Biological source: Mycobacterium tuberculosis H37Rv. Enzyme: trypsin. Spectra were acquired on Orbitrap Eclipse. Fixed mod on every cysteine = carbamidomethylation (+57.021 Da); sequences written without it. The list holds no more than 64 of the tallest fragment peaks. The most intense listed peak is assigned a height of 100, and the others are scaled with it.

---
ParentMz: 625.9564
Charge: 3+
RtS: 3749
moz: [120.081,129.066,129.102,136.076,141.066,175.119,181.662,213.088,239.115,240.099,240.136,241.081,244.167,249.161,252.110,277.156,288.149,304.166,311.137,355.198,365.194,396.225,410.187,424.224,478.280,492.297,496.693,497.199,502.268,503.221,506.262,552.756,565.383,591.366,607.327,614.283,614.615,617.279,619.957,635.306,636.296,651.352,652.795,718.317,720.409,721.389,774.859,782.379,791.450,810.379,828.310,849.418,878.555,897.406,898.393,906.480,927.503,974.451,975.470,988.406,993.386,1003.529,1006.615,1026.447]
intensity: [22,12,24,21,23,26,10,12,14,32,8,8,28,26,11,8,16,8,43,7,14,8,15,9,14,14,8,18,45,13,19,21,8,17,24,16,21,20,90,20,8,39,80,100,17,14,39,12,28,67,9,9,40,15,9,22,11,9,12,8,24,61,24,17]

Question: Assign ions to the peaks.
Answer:
ion	m/z
y1	175.119
b2-H2O	239.115
b2-NH3	240.099
y4^2	288.149
b3-NH3	311.137
y6^2	410.187
b4-NH3	424.224
y8^2	503.221
y9^2	552.756
y10^2	617.279
parent-H2O^3	619.957
y11^2	652.795
y12^2	718.317
y13^2	774.859
y14^2	810.379
y8-NH3	988.406

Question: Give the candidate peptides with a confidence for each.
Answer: QQALMAEVADEDERDR [very strong, 99%]